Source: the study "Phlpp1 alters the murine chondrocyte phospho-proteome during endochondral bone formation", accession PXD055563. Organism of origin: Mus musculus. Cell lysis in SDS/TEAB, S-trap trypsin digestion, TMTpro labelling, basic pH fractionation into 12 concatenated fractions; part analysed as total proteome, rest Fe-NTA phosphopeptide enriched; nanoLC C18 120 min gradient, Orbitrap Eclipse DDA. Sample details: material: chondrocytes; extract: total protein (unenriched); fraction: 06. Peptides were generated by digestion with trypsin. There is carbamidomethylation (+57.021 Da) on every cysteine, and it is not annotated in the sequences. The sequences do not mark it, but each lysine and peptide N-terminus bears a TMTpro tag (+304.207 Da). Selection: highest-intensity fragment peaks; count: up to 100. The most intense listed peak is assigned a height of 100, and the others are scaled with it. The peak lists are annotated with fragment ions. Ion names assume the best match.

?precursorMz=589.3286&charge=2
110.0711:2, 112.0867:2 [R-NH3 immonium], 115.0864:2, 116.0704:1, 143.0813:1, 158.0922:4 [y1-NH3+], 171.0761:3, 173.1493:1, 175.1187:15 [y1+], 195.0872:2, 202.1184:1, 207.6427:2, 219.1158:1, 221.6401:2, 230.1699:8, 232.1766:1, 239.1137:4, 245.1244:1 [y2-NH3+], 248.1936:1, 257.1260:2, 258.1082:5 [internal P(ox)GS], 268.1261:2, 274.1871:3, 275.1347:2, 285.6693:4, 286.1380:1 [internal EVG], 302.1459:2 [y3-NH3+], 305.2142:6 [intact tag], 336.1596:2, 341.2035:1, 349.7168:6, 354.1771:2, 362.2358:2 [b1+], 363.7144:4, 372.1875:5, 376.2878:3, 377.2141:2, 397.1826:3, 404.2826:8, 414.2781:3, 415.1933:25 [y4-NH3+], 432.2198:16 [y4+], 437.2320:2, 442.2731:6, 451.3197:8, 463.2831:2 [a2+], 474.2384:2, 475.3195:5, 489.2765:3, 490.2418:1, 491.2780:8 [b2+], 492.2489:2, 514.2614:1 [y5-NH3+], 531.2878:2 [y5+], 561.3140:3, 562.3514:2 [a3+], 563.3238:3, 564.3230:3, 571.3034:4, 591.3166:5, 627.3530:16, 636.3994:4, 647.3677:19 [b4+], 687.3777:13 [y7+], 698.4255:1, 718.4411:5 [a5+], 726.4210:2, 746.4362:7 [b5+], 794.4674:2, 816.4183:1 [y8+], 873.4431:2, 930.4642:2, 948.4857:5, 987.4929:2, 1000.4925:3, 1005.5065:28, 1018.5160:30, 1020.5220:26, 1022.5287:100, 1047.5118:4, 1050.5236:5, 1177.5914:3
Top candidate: GEVGVP(ox)GSR
How sure: 65%
Precursor neutral mass: 1176.643 Da